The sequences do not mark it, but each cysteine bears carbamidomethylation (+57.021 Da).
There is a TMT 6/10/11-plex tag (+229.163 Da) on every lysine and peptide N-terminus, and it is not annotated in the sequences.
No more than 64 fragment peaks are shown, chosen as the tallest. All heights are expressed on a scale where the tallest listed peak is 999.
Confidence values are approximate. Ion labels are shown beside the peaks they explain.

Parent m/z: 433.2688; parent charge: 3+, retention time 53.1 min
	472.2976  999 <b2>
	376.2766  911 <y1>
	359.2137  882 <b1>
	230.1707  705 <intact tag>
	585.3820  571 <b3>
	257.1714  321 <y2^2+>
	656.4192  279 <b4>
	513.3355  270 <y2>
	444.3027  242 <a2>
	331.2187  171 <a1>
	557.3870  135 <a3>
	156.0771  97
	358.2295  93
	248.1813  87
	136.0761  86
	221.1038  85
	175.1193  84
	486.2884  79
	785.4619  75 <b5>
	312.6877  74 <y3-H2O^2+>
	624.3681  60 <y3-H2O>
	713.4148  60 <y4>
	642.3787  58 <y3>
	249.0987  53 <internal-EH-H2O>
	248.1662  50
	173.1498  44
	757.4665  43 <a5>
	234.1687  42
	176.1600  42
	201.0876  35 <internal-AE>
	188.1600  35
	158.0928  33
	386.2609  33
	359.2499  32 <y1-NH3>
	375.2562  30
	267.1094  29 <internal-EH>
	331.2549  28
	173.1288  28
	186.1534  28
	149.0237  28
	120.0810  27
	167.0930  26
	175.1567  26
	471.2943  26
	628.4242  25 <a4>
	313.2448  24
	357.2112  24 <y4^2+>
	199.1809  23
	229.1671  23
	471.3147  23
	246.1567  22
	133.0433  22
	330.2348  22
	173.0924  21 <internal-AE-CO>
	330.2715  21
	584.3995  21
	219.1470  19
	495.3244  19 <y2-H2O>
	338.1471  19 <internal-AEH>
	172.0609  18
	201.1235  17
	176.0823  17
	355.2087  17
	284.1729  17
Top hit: ELIAEHK, 95%; else ELLAEHK, 5%
Modifications: only the fixed ones; Formula: C53[13C]8H102N12[15N]2O16; Precursor mass error: +3.0 ppm

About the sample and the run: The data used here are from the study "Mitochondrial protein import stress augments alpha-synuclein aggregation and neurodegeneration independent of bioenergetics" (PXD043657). Species of origin: Mus musculus. Conditions of this sample: material: spinal cord, Triton X-100 insoluble fraction; extract: 0.5% Triton X-100 insoluble fraction. The protease here was trypsin. Which instrument? Orbitrap Fusion Lumos.